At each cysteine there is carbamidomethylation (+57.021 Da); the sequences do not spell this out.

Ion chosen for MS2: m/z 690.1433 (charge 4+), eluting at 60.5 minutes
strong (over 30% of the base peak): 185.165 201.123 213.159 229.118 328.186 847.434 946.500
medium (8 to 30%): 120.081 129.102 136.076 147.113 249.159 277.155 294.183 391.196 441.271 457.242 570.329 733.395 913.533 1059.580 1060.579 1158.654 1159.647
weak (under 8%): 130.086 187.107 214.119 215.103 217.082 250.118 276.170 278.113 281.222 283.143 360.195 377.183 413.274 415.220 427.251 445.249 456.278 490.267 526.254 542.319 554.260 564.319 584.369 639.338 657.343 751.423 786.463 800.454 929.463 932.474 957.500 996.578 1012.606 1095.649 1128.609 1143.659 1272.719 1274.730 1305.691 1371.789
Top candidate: IVDLVSELKKDVLM(ox)VLVNYIYFK
Estimated confidence: 99%
Modifications: oxidation on M14
Molecular formula: C131H213N27O35S
Calculated monoisotopic mass: 2756.5438 Da
Precursor mass error: +0.1 ppm
Source protein: Kallistatin (SERPINA4, P29622)
Organism: Homo sapiens
Precursor neutral mass: 2756.544 Da
Residues the ladder does not order: I1-V2, V5-L13
Assigned peaks:
147.113  y_1 +K
294.183  y_2 +F
457.242  y_3 +Y
570.329  y_4 +I
733.395  y_5 +Y
847.434  y_6 +N
946.500  y_7 +V
1059.580  y_8 +L
1158.654  y_9 +V
1305.691  y_10 +M(ox)
213.159  b_2 +IV
328.186  b_3 +D
441.271  b_4 +L
800.454  b_14^2+
129.102  y_1-H2O
130.086  y_1-NH3
276.170  y_2-H2O
277.155  y_2-NH3
185.165  a_2
413.274  a_4
187.107  internal-VS
201.123  internal-DL-CO
214.119  internal-VN
215.103  internal-VD
217.082  internal-SE
229.118  internal-DL
250.118  internal-NY-CO
278.113  internal-NY
360.195  internal-VLM(ox)
377.183  internal-VNY
391.196  internal-NYI
415.220  internal-DLVS
456.278  internal-KDVL
490.267  internal-LVNY
554.260  internal-NYIY
120.081  immonium F
136.076  immonium Y
1060.579  y_8 iso1

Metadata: Organism of origin: Homo sapiens. Cleavage enzyme: trypsin. Which fragmentation method? HCD.